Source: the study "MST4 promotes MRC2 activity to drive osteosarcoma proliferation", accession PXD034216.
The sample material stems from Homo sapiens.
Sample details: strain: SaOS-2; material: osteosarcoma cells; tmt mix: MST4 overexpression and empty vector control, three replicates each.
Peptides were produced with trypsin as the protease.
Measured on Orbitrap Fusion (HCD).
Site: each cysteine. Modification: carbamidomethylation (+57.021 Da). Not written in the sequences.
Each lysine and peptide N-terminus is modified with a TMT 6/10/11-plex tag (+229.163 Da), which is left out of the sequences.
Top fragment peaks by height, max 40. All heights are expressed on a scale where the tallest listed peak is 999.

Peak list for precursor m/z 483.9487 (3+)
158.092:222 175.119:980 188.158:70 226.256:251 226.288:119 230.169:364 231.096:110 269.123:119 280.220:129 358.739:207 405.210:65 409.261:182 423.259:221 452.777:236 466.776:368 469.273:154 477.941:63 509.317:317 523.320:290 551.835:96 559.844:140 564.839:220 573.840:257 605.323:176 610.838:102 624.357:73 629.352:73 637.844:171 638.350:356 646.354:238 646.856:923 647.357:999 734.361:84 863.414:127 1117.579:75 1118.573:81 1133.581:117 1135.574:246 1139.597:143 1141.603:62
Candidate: KEESLTER, probability 99%
Monoisotopic mass: 1448.8241 Da
Share of listed intensity explained: 40%
Organism: Homo sapiens
Ions assigned: 158.09 is y1-17; 175.12 is y1; 230.17 is tag ion; 358.74 is b2^2; 405.21 is y3; 423.26 is b3^2; 466.78 is b4^2; 477.94 is precursor-18^3; 523.32 is b5^2; 564.84 is b6-18^2; 573.84 is b6^2; 605.32 is y5; 629.35 is b7-18^2; 734.36 is y6; 863.41 is y7